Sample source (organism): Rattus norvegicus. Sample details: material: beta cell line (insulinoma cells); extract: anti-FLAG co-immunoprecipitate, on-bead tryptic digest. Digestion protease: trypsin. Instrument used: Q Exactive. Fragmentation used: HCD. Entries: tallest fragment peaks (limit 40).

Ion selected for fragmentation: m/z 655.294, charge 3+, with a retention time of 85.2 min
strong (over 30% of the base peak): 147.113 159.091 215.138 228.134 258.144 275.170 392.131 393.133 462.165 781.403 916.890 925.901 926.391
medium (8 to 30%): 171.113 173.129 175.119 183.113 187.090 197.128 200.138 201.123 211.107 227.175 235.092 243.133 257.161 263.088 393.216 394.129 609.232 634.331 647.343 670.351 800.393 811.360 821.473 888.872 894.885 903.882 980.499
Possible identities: unknown
Observed mass: 1962.860 Da